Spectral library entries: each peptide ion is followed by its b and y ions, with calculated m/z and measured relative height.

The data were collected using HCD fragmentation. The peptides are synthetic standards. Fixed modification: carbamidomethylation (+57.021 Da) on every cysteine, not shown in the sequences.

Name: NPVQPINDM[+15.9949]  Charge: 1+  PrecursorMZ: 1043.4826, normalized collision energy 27
1. 166.053 (rel. 2.0) <y1>
2. 212.103 (rel. 5.0) <b2>
3. 281.080 (rel. 2.0) <y2>
4. 311.171 (rel. 12.0) <b3>
5. 395.123 (rel. 11.0) <y3>
6. 439.230 (rel. 21.0) <b4>
7. 508.207 (rel. 2.0) <y4>
8. 536.283 (rel. 3.0) <b5>
9. 605.260 (rel. 100.0) <y5>
10. 649.367 (rel. 9.0) <b6>
11. 733.319 (rel. 15.0) <y6>
12. 763.410 (rel. 4.0) <b7>
13. 832.387 (rel. 1.0) <y7>
14. 878.437 (rel. 4.0) <b8>
15. 929.440 (rel. 7.0) <y8>

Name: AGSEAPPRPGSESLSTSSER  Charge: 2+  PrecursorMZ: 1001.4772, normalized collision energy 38
1. 129.066 (rel. 2.0) <b2>
2. 175.119 (rel. 53.0) <y1>
3. 216.098 (rel. 7.0) <b3>
4. 304.162 (rel. 7.0) <y2>
5. 345.140 (rel. 18.0) <b4>
6. 391.194 (rel. 3.0) <y3>
7. 416.178 (rel. 7.0) <b5>
8. 478.226 (rel. 4.0) <y4>
9. 513.230 (rel. 4.0) <b6>
10. 579.273 (rel. 4.0) <y5>
11. 618.789 (rel. 3.0) <y12++>
12. 666.305 (rel. 8.0) <y6>
13. 766.384 (rel. 14.0) <b8>
14. 779.389 (rel. 3.0) <y7>
15. 793.892 (rel. 47.0) <y15++>
16. 829.411 (rel. 100.0) <y16++>
17. 866.421 (rel. 22.0) <y8>
18. 920.458 (rel. 3.0) <b10>
19. 937.448 (rel. 4.0) <y18++>
20. 965.959 (rel. 3.0) <y19++>
21. 995.464 (rel. 3.0) <y9>
22. 1136.533 (rel. 9.0) <b12>
23. 1139.517 (rel. 4.0) <y11>
24. 1223.565 (rel. 3.0) <b13>
25. 1236.570 (rel. 57.0) <y12>
26. 1336.649 (rel. 2.0) <b14>
27. 1423.681 (rel. 3.0) <b15>
28. 1611.761 (rel. 3.0) <b17>

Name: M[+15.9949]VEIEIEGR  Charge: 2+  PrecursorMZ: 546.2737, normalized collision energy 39
1. 175.119 (rel. 23.0) <y1>
2. 232.140 (rel. 62.0) <y2>
3. 247.111 (rel. 37.0) <b2>
4. 361.183 (rel. 20.0) <y3>
5. 376.154 (rel. 37.0) <b3>
6. 474.267 (rel. 50.0) <y4>
7. 489.238 (rel. 1.0) <b4>
8. 603.310 (rel. 61.0) <y5>
9. 716.394 (rel. 77.0) <y6>
10. 845.436 (rel. 100.0) <y7>
11. 944.505 (rel. 18.0) <y8>

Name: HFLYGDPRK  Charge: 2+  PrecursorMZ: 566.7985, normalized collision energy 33
1. 147.113 (rel. 3.0) <y1>
2. 285.135 (rel. 38.0) <b2>
3. 398.219 (rel. 9.0) <b3>
4. 400.267 (rel. 100.0) <y3>
5. 498.269 (rel. 1.0) <y8++>
6. 561.282 (rel. 3.0) <b4>
7. 733.330 (rel. 27.0) <b6>
8. 735.378 (rel. 5.0) <y6>
9. 848.462 (rel. 13.0) <y7>
10. 995.531 (rel. 6.0) <y8>

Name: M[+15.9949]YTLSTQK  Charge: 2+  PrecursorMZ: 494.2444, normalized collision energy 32
1. 147.113 (rel. 31.2) <y1>
2. 275.171 (rel. 20.4) <y2>
3. 311.106 (rel. 40.9) <b2>
4. 376.219 (rel. 23.7) <y3>
5. 412.154 (rel. 21.5) <b3>
6. 463.251 (rel. 65.6) <y4>
7. 576.335 (rel. 46.2) <y5>
8. 677.383 (rel. 100.0) <y6>
9. 840.446 (rel. 24.7) <y7>

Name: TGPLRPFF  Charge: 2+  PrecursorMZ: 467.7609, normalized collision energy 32
1. 159.076 (rel. 23.0) <b2>
2. 166.086 (rel. 32.0) <y1>
3. 256.129 (rel. 4.0) <b3>
4. 311.687 (rel. 2.0) <b6++>
5. 313.155 (rel. 7.0) <y2>
6. 388.726 (rel. 100.0) <y6++>
7. 410.207 (rel. 15.0) <y3>
8. 417.237 (rel. 6.0) <y7++>
9. 525.314 (rel. 12.0) <b5>
10. 566.309 (rel. 42.0) <y4>
11. 679.393 (rel. 76.0) <y5>
12. 769.436 (rel. 7.0) <b7>
13. 776.445 (rel. 74.0) <y6>
14. 833.467 (rel. 36.0) <y7>

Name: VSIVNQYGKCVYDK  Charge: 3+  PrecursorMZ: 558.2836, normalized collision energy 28
1. 147.113 (rel. 13.0) <y1>
2. 187.108 (rel. 16.0) <b2>
3. 262.140 (rel. 5.0) <y2>
4. 300.192 (rel. 3.0) <b3>
5. 399.260 (rel. 1.0) <b4>
6. 425.203 (rel. 6.0) <y3>
7. 516.745 (rel. 2.0) <y8++>
8. 524.271 (rel. 2.0) <y4>
9. 580.774 (rel. 3.0) <y9++>
10. 637.795 (rel. 32.0) <y10++>
11. 684.302 (rel. 3.0) <y5>
12. 687.330 (rel. 58.0) <y11++>
13. 743.872 (rel. 68.0) <y12++>
14. 787.388 (rel. 100.0) <y13++>
15. 869.419 (rel. 7.0) <y7>
16. 1032.482 (rel. 6.0) <y8>
17. 1160.541 (rel. 1.0) <y9>
18. 1274.583 (rel. 3.0) <y10>

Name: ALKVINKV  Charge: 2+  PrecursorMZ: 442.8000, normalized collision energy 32
1. 118.086 (rel. 17.0) <y1>
2. 185.128 (rel. 37.0) <b2>
3. 246.181 (rel. 52.0) <y2>
4. 313.223 (rel. 20.0) <b3>
5. 350.739 (rel. 79.0) <y6++>
6. 360.224 (rel. 58.0) <y3>
7. 384.261 (rel. 3.0) <b7++>
8. 407.281 (rel. 30.0) <y7++>
9. 412.292 (rel. 77.0) <b4>
10. 473.308 (rel. 76.0) <y4>
11. 525.376 (rel. 28.0) <b5>
12. 572.377 (rel. 99.0) <y5>
13. 639.419 (rel. 15.0) <b6>
14. 700.472 (rel. 100.0) <y6>
15. 767.514 (rel. 5.0) <b7>
16. 813.556 (rel. 6.0) <y7>

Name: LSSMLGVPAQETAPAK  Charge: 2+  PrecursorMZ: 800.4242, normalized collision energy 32
1. 147.113 (rel. 3.0) <y1>
2. 201.123 (rel. 4.0) <b2>
3. 288.155 (rel. 6.0) <b3>
4. 315.203 (rel. 15.0) <y3>
5. 386.240 (rel. 7.0) <y4>
6. 419.196 (rel. 8.0) <b4>
7. 456.743 (rel. 3.0) <y9++>
8. 487.287 (rel. 7.0) <y5>
9. 532.280 (rel. 2.0) <b5>
10. 589.301 (rel. 2.0) <b6>
11. 616.330 (rel. 4.0) <y6>
12. 688.370 (rel. 2.0) <b7>
13. 744.389 (rel. 4.0) <y7>
14. 815.426 (rel. 3.0) <y8>
15. 912.479 (rel. 100.0) <y9>
16. 1011.547 (rel. 7.0) <y10>
17. 1068.568 (rel. 36.0) <y11>
18. 1181.652 (rel. 10.0) <y12>
19. 1312.693 (rel. 1.0) <y13>

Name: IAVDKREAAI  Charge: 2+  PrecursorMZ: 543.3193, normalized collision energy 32
1. 132.102 (rel. 8.0) <y1>
2. 185.128 (rel. 52.0) <b2>
3. 203.139 (rel. 7.0) <y2>
4. 284.197 (rel. 4.0) <b3>
5. 344.211 (rel. 13.0) <y6++>
6. 399.224 (rel. 5.0) <b4>
7. 401.725 (rel. 9.0) <y7++>
8. 406.735 (rel. 2.0) <b7++>
9. 442.253 (rel. 6.0) <b8++>
10. 451.259 (rel. 41.0) <y8++>
11. 477.772 (rel. 9.0) <b9++>
12. 486.777 (rel. 100.0) <y9++>
13. 559.320 (rel. 11.0) <y5>
14. 687.415 (rel. 57.0) <y6>
15. 802.442 (rel. 61.0) <y7>
16. 812.462 (rel. 2.0) <b7>
17. 883.500 (rel. 6.0) <b8>
18. 901.510 (rel. 51.0) <y8>
19. 954.537 (rel. 6.0) <b9>
20. 972.547 (rel. 32.0) <y9>

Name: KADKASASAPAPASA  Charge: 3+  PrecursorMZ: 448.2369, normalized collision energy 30
1. 177.087 (rel. 65.0) <y2>
2. 248.124 (rel. 5.0) <y3>
3. 315.166 (rel. 2.0) <b3>
4. 345.177 (rel. 12.0) <y4>
5. 415.722 (rel. 16.0) <b9++>
6. 443.261 (rel. 3.0) <b4>
7. 464.248 (rel. 37.0) <b10++>
8. 499.767 (rel. 100.0) <b11++>
9. 513.267 (rel. 3.0) <y6>
10. 548.293 (rel. 11.0) <b12++>
11. 583.812 (rel. 5.0) <b13++>
12. 584.304 (rel. 8.0) <y7>
13. 672.367 (rel. 5.0) <b7>
14. 759.400 (rel. 4.0) <b8>
15. 830.437 (rel. 27.0) <b9>
16. 927.489 (rel. 5.0) <b10>
17. 998.527 (rel. 25.0) <b11>

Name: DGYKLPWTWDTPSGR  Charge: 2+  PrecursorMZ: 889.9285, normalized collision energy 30
1. 336.119 (rel. 8.0) <b3>
2. 416.225 (rel. 5.0) <y4>
3. 464.214 (rel. 12.0) <b4>
4. 517.273 (rel. 16.0) <y5>
5. 577.298 (rel. 37.0) <b5>
6. 601.783 (rel. 3.0) <y10++>
7. 632.300 (rel. 3.0) <y6>
8. 658.325 (rel. 3.0) <y11++>
9. 674.351 (rel. 2.0) <b6>
10. 722.373 (rel. 5.0) <y12++>
11. 818.379 (rel. 5.0) <y7>
12. 832.415 (rel. 6.0) <y14++>
13. 860.430 (rel. 1.0) <b7>
14. 919.427 (rel. 6.0) <y8>
15. 961.478 (rel. 1.0) <b8>
16. 1105.506 (rel. 5.0) <y9>
17. 1202.559 (rel. 100.0) <y10>
18. 1262.584 (rel. 1.0) <b10>
19. 1315.643 (rel. 14.0) <y11>
20. 1443.738 (rel. 1.0) <y12>

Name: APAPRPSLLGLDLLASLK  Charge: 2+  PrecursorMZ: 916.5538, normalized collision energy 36
1. 147.113 (rel. 27.0) <y1>
2. 169.097 (rel. 13.0) <b2>
3. 240.134 (rel. 7.0) <b3>
4. 260.197 (rel. 18.0) <y2>
5. 347.229 (rel. 30.0) <y3>
6. 418.266 (rel. 20.0) <y4>
7. 452.274 (rel. 8.0) <b9++>
8. 480.785 (rel. 7.0) <b10++>
9. 493.288 (rel. 7.0) <b5>
10. 531.350 (rel. 7.0) <y5>
11. 594.840 (rel. 100.0) <b12++>
12. 644.434 (rel. 10.0) <y6>
13. 651.382 (rel. 17.0) <b13++>
14. 707.924 (rel. 3.0) <b14++>
15. 790.457 (rel. 13.0) <b8>
16. 903.541 (rel. 12.0) <b9>
17. 960.562 (rel. 15.0) <b10>
18. 1073.647 (rel. 8.0) <b11>
19. 1188.674 (rel. 94.0) <b12>
20. 1301.758 (rel. 27.0) <b13>
21. 1339.820 (rel. 3.0) <y13>
22. 1414.842 (rel. 9.0) <b14>
23. 1485.879 (rel. 11.0) <b15>
24. 1572.911 (rel. 7.0) <b16>
25. 1592.973 (rel. 3.0) <y15>

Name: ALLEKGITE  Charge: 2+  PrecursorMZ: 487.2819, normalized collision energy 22
1. 148.060 (rel. 16.0) <y1>
2. 185.128 (rel. 44.0) <b2>
3. 249.108 (rel. 19.0) <y2>
4. 298.213 (rel. 9.0) <b3>
5. 395.221 (rel. 21.0) <y7++>
6. 413.755 (rel. 3.0) <b8++>
7. 419.214 (rel. 1.0) <y4>
8. 427.255 (rel. 3.0) <b4>
9. 451.763 (rel. 8.0) <y8++>
10. 547.309 (rel. 6.0) <y5>
11. 555.350 (rel. 2.0) <b5>
12. 676.351 (rel. 30.0) <y6>
13. 725.456 (rel. 16.0) <b7>
14. 789.435 (rel. 100.0) <y7>
15. 826.503 (rel. 14.0) <b8>
16. 902.519 (rel. 2.0) <y8>